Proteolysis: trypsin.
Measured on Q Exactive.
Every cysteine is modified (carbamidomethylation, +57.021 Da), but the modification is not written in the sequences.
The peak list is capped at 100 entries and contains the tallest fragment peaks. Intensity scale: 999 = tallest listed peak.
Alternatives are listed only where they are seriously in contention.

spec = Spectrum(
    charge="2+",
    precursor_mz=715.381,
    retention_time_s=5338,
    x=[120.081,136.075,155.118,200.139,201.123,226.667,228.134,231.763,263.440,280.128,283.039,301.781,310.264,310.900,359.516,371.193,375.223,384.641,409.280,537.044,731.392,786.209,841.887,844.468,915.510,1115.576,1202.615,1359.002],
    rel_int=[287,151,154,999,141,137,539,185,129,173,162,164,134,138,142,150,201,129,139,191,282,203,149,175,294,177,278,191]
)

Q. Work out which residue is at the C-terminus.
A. Lysine [K].

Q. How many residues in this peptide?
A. Peptide length = 13 residues.

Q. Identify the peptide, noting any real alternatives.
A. {"NLSEAAIEQVVEK": 0.99}

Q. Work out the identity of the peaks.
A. {"a2": 200.139, "int. LS": 201.123, "b2": 228.134, "int. IEQ": 371.193, "y3": 375.223, "y6": 731.392, "y7": 844.468, "y8": 915.510, "y10": 1115.576, "y11": 1202.615}

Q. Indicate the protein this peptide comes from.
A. Sulfotransferase (LOC115575714, A0A671Z0T4), residues 206 to 218.

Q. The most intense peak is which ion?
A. The peak at m/z 200.139 comes from a2, that is, the first 2 residues (NL), charge 1+, minus CO.